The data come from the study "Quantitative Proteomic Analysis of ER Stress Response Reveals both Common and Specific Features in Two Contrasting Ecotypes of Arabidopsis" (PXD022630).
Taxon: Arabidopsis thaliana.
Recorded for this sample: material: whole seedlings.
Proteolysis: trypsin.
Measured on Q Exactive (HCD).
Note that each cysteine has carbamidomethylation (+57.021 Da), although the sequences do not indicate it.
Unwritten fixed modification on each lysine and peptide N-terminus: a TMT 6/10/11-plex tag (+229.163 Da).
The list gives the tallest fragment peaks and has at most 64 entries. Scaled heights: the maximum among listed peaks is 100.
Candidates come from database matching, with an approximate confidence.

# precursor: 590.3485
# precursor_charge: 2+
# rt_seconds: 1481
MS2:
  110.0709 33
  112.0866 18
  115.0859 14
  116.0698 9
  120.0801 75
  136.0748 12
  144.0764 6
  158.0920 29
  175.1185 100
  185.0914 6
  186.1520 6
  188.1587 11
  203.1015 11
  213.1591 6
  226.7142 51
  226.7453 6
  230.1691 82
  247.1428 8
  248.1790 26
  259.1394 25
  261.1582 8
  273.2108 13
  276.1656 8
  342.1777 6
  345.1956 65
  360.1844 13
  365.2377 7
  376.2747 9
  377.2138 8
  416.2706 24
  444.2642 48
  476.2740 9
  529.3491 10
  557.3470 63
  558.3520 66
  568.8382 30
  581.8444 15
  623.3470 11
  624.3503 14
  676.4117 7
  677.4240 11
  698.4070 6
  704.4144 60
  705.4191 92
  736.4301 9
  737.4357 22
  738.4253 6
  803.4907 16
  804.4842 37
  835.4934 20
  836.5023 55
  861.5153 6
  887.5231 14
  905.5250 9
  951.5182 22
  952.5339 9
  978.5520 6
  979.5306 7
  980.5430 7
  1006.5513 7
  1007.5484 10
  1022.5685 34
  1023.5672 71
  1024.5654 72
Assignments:
175.1185 → y1
276.1656 → y2
377.2138 → y3
476.2740 → y4
623.3470 → y5
736.4301 → y6
835.4934 → y7
345.1956 → b1
444.2642 → b2
557.3470 → b3
704.4144 → b4
803.4907 → b5
158.0920 → y1-NH3
259.1394 → y2-NH3
360.1844 → y3-NH3
416.2706 → a2
529.3491 → a3
676.4117 → a4
112.0866 → imm R-NH3
120.0801 → imm F
230.1691 → intact tag
What it could be:
- DVIFVTTR, 99%
Mods: only the fixed ones; Error: -3.2 ppm; Matched intensity: 44%; Bond coverage: 7 of 7; Neutral mass: 1178.682 Da; Order taken from the database: none